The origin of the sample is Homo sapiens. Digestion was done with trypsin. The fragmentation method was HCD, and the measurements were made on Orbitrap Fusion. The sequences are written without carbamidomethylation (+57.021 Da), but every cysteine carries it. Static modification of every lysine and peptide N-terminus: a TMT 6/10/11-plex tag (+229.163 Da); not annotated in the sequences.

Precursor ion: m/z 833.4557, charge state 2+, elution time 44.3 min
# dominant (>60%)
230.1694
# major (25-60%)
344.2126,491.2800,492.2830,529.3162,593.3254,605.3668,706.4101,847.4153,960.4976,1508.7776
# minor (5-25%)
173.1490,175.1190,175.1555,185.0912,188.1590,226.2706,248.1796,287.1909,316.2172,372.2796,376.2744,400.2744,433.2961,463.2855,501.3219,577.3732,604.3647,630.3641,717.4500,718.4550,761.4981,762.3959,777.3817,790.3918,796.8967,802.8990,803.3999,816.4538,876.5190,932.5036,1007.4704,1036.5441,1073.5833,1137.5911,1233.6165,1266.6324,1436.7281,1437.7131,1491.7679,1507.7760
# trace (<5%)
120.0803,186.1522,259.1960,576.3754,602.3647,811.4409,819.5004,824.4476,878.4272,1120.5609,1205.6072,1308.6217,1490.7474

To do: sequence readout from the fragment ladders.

The neutral mass is 1664.897 Da for the 2+ precursor at m/z 833.4557.

y ions, from the C-terminus, starting at water plus a proton (19.018):
y1 376.2744: +357.2566 = K(+229.16)
y2 433.2961: +57.0217 = G
y3 593.3254: +160.0293 = C(+57.02)
y4 706.4101: +113.0847 = L/I
y5 819.5004: +113.0903 = L/I
y6 876.5190: +57.0186 = G
y7 1036.5441: +160.0251 = C(+57.02)
y8 1137.5911: +101.0470 = T
y9 1266.6324: +129.0413 = E
Between the last y ion and the whole peptide (MH+): 399.27 = a gap, perhaps A + V, or G + L/I, after taking off the terminal +229.16

Here is the b series, read from the N-terminus and starting from a proton (1.007):
b1 287.1909: +286.1836 = G with the terminal +229.16
b2 400.2744: +113.0835 = L/I
b3 529.3162: +129.0418 = E
b4 630.3641: +101.0479 = T
b5 790.3918: +160.0277 = C(+57.02)
b6 847.4153: +57.0235 = G
b7 960.4976: +113.0823 = L/I
b8 1073.5833: +113.0857 = L/I
b9 1233.6165: +160.0332 = C(+57.02)
Whole peptide (MH+, less water) minus the last b ion: 414.28 = a gap, perhaps G + K(+229.16)

Result: GIETCGILCGK, 1664.900 Da (calculated). These steps cannot tell L from I.

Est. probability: 0.99
Labelled peaks: 376.2744 -> y1 | 433.2961 -> y2 | 593.3254 -> y3 | 706.4101 -> y4 | 819.5004 -> y5 | 876.5190 -> y6 | 1036.5441 -> y7 | 1137.5911 -> y8 | 1266.6324 -> y9 | 287.1909 -> b1 | 400.2744 -> b2 | 529.3162 -> b3 | 630.3641 -> b4 | 790.3918 -> b5 | 847.4153 -> b6 | 960.4976 -> b7 | 1073.5833 -> b8 | 1233.6165 -> b9 | 1120.5609 -> y8-NH3 | 259.1960 -> a1 | 372.2796 -> a2 | 501.3219 -> a3 | 602.3647 -> a4 | 762.3959 -> a5 | 932.5036 -> a7 | 824.4476 -> precursor-H2O^2+ | 230.1694 -> cleaved tag